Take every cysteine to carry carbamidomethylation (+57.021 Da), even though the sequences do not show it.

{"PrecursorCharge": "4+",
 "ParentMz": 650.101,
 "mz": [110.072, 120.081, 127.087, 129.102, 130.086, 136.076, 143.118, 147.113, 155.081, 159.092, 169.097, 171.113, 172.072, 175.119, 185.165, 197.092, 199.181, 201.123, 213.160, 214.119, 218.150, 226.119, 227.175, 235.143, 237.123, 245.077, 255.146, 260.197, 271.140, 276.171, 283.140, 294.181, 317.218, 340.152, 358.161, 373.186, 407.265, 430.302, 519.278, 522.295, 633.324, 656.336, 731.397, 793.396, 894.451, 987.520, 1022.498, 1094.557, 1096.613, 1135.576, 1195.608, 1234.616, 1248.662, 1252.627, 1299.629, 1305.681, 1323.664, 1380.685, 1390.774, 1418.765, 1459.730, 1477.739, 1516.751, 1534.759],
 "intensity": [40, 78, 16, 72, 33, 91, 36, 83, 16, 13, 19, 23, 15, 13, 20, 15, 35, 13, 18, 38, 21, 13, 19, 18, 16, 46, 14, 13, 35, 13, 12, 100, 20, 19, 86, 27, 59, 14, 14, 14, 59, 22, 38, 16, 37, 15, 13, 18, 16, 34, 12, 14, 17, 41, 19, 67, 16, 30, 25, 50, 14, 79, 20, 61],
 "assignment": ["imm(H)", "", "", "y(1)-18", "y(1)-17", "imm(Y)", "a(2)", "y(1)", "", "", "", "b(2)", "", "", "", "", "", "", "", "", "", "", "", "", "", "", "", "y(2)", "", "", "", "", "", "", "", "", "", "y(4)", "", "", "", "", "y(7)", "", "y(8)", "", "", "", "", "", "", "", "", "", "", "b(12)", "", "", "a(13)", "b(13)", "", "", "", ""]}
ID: AVIGLTHHPHQNLLATYGEDGLLK
Confidence: highly likely
Modifications: none | Chemical formula: C117H185N33O34 | Calculated monoisotopic mass: 2596.3762 Da | Cleavages seen: 8 of 23 | Measured neutral mass: 2596.375 Da | Residues whose order the peaks leave open: A1-V2, I3-N12, L14-T16, G18-D20, G21-L22

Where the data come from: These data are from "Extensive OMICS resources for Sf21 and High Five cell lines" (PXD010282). The study covers Spodoptera frugiperda and Trichoplusia ni. The sample: strain: Sf21; material: cells; extract: tryptic peptides, high pH reversed-phase prefractionated; method: MaxQuant Andromeda peak list, HCD FTMS. Digest: trypsin. Peaks come from MaxQuant's processed lists, in which most multiply charged fragments are given as 1+.